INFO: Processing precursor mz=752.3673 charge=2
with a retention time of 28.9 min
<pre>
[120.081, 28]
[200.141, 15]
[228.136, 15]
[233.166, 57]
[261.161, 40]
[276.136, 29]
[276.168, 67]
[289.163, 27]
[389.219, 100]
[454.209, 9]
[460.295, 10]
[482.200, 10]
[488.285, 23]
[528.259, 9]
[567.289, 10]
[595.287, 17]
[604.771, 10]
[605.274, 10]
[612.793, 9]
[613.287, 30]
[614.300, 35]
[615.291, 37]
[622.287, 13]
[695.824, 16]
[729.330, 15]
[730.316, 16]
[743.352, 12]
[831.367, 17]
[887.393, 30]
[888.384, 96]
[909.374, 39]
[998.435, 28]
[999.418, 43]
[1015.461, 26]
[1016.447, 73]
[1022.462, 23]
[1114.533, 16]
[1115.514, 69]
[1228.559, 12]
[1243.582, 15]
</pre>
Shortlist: {"LFQVQGTDSHN[+0.9840]TR": 0.99}
Modifications: deamidation on N11; Molecular formula: C63H98N20O23; Theoretical neutral mass: 1502.7114 Da; Mass error: +5.8 ppm; Bond coverage: 10 of 12; Protein: Villin-like protein (VILL, O15195); Taxon: Homo sapiens
What each peak is: 120.08 -> Imm-F, 200.14 -> int QV-CO, 228.14 -> int QV, 233.17 -> a2, 261.16 -> b2, 276.14 -> int FQ, 276.17 -> y2, 389.22 -> b3, 460.30 -> a4, 488.29 -> b4, 528.26 -> y4, 613.29 -> y11-H2O 2+, 615.29 -> y5, 622.29 -> y11 2+, 695.82 -> y12 2+, 730.32 -> y6, 743.35 -> precursor-H2O 2+, 831.37 -> y7, 888.38 -> y8, 998.44 -> y9-H2O, 999.42 -> y9-NH3, 1016.45 -> y9, 1115.51 -> y10, 1228.56 -> b11, 1243.58 -> y11

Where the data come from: The material is from Homo sapiens. Proteins were cut into peptides with trypsin. Ions fragmented via HCD.